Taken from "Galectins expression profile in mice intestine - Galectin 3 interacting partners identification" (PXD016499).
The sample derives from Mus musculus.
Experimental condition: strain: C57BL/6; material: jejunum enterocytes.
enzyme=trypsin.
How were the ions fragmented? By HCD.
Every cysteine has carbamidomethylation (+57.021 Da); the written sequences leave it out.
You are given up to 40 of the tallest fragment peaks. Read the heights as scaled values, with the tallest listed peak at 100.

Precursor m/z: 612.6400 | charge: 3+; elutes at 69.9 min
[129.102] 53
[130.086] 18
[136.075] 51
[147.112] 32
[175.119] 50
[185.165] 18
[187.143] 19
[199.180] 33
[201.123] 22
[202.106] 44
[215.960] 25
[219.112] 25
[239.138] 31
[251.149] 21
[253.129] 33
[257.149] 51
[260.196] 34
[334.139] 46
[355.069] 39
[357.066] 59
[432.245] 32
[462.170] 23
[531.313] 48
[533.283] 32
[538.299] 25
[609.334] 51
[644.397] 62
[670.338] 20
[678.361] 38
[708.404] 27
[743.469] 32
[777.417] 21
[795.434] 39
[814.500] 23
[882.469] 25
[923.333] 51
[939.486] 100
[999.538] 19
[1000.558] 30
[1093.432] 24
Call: MYHQTM[+15.9949]DVAVLVGDLK
Reliability: 80%
Also possible: M[+15.9949]YHQTMDVAVLVGDLK (20%)
The fragments leave the site open.
Protein: Harmonin (Ush1c, Q9ES64)
Species: Mus musculus
Neutral mass: 1834.898 Da
Ion assignments for the first candidate: y_1-H2O (129.10); y_1-NH3 (130.09); immonium Y (136.08); y_1 (147.11); y_2 (260.20); y_4 (432.25); b_7 2+ (462.17); y_5 (531.31); y_6 (644.40); y_7 (743.47); y_8 (814.50); b_7 (923.33); b_9 (1093.43)